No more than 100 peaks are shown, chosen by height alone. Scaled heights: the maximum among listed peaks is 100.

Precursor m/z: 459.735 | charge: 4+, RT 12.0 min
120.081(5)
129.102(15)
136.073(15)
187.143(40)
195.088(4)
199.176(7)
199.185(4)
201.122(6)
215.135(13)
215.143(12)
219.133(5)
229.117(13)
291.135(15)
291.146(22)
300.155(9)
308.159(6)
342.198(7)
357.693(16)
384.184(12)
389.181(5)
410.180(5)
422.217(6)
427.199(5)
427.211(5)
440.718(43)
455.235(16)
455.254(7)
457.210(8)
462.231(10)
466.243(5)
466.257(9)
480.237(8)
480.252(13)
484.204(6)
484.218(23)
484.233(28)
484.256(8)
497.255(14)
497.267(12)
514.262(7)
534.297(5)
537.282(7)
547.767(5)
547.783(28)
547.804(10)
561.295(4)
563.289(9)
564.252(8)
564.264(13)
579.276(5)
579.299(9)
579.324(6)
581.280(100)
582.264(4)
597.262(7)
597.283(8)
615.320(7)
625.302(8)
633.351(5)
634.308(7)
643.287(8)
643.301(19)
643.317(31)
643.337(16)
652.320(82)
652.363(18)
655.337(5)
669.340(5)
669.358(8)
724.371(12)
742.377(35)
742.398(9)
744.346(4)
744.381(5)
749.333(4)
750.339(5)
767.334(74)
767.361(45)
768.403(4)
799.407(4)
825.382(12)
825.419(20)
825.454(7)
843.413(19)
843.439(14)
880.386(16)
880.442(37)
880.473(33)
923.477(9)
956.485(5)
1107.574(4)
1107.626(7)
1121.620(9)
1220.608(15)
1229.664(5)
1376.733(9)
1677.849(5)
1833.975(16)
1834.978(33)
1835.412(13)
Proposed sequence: TSKYYVTIIDAPGHRD [0.99]
Mods: none; Formula: C82H126N22O26; Backbone bonds with an ion: 10 of 15; Neutral mass: 1834.911 Da; Order taken from the database: T1-Y4, H14-D16
Explained peaks:
  581.280 y5
  652.320 y6
  767.334 y7
  440.718 y8++
  187.143 int(TI-CO)
  880.442 y8
  742.377 b6
  484.233 y4
  547.783 y10++
  291.146 y5++
  825.419 b7-H2O
  843.413 b7
  643.301 b5
  455.235 parent-H2O++++
  136.073 Imm-Y
  497.255 y9++
  843.439 b15-NH3++
  229.117 int(ID)
  480.252 b4
  215.143 int(TI)
  384.184 y7++
  724.371 b6-H2O
  462.231 b4-H2O
  563.289 y5-H2O
  300.155 b3-NH3
  625.302 b5-H2O
  564.252 y5-NH3
  615.320 a5
  342.198 int(IID)
  634.308 y6-H2O
  201.122 int(VT)
  422.217 b7++
  410.180 y3-NH3
  427.199 y3
  956.485 b8
  750.339 y7-NH3
  195.088 int(GH)
  749.333 y7-H2O

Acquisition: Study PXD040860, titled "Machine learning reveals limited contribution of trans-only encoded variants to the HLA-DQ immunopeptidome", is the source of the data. The sample under study is from Homo sapiens. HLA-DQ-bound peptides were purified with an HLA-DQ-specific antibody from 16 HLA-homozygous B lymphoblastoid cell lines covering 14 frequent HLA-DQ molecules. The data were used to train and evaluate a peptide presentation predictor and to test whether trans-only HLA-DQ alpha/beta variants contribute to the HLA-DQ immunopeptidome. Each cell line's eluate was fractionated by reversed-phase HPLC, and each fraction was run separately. The sample: run type: fraction series; strain: IHW09060; material: HLA-homozygous B lymphoblastoid cells; medium: RPMI with 15% fetal bovine serum and sodium pyruvate; extract: HLA-DQ-bound peptides (SPVL3 antibody affinity eluate); fraction: RP-HPLC fraction 20. Digestion: none; peptides measured without protease treatment. Instrument used: TripleTOF 5600.